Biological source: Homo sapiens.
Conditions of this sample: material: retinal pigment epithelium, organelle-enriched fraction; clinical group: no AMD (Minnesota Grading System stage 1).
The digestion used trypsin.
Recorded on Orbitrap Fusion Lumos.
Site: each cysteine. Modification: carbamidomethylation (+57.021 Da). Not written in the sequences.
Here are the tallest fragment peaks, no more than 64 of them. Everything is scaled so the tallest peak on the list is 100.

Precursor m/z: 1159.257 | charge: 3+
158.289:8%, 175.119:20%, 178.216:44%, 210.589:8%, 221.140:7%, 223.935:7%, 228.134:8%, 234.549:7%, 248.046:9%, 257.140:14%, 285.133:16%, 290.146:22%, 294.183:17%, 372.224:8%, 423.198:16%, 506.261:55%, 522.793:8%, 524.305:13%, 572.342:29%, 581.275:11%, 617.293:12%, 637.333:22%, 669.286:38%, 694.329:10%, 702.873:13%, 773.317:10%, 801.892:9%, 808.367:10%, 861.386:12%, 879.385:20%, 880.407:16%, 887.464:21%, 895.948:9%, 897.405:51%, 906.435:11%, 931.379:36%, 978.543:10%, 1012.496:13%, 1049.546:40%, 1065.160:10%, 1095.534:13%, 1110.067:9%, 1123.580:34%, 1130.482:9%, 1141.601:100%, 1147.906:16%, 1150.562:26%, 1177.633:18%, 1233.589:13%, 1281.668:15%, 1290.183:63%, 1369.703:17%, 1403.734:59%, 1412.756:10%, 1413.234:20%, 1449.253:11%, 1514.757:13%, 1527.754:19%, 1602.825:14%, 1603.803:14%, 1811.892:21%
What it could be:
1) GPGPGGSAASSAPPAATAQVLQAQPEKPQHYTYLK	good
Explained intensity: 30% | Protein match: RING finger protein unkempt homolog (UNK, Q9C0B0) | Species: Homo sapiens | Measured neutral mass: 3474.749 Da | Stretches of unproven order: G1-G6, S7-A8, S10-A12, P13-A16, T17-Q22, A23-Q24, P25-E26, P28-Y31, T32-K35
Annotated peaks:
y23 2+: 1290.183
y11: 1403.734
b12: 897.405
y8: 1049.546
b12-H2O: 879.385
y9: 1177.633
b6: 423.198
y23-NH3 2+: 1281.668
y13: 1602.825
y12-NH3: 1514.757
y4: 524.305
b16: 1233.589
b8: 581.275
b11-H2O: 808.367
y26 2+: 1412.756